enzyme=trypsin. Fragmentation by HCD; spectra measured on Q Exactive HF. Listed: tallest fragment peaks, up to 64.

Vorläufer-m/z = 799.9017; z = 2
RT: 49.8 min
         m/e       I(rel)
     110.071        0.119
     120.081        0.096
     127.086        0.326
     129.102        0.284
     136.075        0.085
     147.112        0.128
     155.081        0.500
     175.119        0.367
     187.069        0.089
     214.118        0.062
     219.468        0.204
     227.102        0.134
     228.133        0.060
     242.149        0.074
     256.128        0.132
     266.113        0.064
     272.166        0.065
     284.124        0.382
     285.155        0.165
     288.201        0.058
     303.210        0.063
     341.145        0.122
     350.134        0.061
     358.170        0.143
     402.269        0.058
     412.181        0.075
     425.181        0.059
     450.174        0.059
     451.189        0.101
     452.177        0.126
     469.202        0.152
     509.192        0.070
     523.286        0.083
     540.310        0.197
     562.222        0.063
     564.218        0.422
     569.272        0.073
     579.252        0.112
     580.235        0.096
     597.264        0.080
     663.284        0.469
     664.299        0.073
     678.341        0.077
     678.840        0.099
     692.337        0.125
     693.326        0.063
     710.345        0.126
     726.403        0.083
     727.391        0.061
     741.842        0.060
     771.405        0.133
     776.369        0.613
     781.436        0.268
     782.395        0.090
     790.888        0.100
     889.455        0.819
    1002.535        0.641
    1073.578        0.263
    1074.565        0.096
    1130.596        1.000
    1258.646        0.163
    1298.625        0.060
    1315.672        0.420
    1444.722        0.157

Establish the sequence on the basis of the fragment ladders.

In neutral form, the 2+ precursor at m/z 799.9017 has a mass of 1597.789 Da.

y ladder from the C-terminus, baseline water + proton = 19.018:
y1 175.119: +156.101 = R
y3 450.174: +275.055 = possibly C(+57.02) + D (order not shown)
y4 564.218: +114.044 = N
y5 663.284: +99.066 = V
y6 776.369: +113.085 = L/I
y7 889.455: +113.086 = L/I
y8 1002.535: +113.080 = L/I
y9 1073.578: +71.043 = A
y10 1130.596: +57.018 = G
y11 1258.646: +128.050 = Q
y12 1315.672: +57.026 = G
y13 1444.722: +129.050 = E
End of the y ladder to MH+: 154.07 = possibly G + P (order not shown)

The b-ion series, read from the N-terminus, with a start of 1.007 (one proton):
b2 155.081: +154.074 = possibly G + P (order not shown)
b3 284.124: +129.043 = E
b4 341.145: +57.021 = G
b5 469.202: +128.057 = Q
b(n) 597.264: +128.062 = possibly Q, or A + G (order not shown)
b(n) 710.345: +113.081 = L/I

The steps fix (154.074 Da)EGQGALLLVN(275.055 Da)R, where a mass stands for residues that they leave open. Leu and Ile weigh the same, so both are written L.

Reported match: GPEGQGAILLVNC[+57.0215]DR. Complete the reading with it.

GP weighs 154.074, for the gap of 154.074.
C[+57.0215]D weighs 275.058, for the gap of 275.055.
The peptide's calculated mass is 1597.788 Da.

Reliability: 99%
Identified fragments: a2 (127.086) | b2 (155.081) | y1 (175.119) | EG internal (187.069) | VN internal (214.118) | PE internal (227.102) | GAI internal (242.149) | a3 (256.128) | b3-H2O (266.113) | b3 (284.124) | b4 (341.145) | PEGQ internal (412.181) | y3 (450.174) | b5-H2O (451.189) | b5-NH3 (452.177) | b5 (469.202) | b6-NH3 (509.192) | y4 (564.218) | b7-H2O (579.252) | b7-NH3 (580.235) | b7 (597.264) | y5 (663.284) | b8-H2O (692.337) | b8-NH3 (693.326) | b8 (710.345) | y6 (776.369) | precursor-H2O^2 (790.888) | y7 (889.455) | y8 (1002.535) | y9 (1073.578) | y10 (1130.596) | y11 (1258.646) | y12 (1315.672) | y13 (1444.722)